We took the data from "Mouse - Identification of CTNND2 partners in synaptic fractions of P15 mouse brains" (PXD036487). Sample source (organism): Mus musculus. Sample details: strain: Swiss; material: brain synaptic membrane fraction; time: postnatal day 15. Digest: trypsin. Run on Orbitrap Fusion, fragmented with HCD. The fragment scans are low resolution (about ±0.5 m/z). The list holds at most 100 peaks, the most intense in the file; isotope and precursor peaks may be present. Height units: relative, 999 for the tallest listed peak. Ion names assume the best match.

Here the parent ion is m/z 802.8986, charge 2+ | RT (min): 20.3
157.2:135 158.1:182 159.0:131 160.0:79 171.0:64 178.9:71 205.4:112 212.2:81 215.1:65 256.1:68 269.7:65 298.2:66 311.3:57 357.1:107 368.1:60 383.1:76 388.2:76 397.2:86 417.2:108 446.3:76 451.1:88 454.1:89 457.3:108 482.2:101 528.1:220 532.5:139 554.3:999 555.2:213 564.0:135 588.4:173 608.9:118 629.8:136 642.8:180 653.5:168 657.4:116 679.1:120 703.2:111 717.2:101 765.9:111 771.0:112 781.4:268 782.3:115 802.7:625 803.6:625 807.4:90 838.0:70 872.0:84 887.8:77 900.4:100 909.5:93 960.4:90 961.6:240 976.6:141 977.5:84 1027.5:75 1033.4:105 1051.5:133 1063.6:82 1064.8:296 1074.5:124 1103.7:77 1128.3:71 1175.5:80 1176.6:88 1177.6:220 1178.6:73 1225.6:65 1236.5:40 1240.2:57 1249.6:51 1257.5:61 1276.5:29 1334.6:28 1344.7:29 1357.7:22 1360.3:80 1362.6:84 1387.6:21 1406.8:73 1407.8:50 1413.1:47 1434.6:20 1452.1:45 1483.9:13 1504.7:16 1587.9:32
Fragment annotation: y5 = 554.3, y8 = 781.4, y13 = 1177.6, y5 M+1 = 555.2, y1-NH3 = 158.1, y15++ = 653.5, y11++ = 532.5, y1-H2O = 157.2, b15 = 1051.5, y8 M+1 = 782.3, y4 = 457.3, b6 = 357.1, b15-H2O = 1033.4, y9 = 909.5, b12-NH3 = 807.4, y16 = 1362.6, y11 = 1063.6, y13 M+1 = 1178.6, a4 = 215.1, y16-H2O = 1344.7
Sequences that fit:
#1 GGGAGGAGGPGQGGLPPGQR (0.99)
Modified residues: none | Mass error: +0.7 ppm | Intensity explained: 33% | Bond coverage: 9 of 19 | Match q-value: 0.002 | Source protein: Voltage-dependent N-type calcium channel subunit alpha-1B (Cacna1b, O55017) | Taxon: Mus musculus | Order not fixed by the main ion series: G1-A4, P10-G11, G13-L15, P17-R20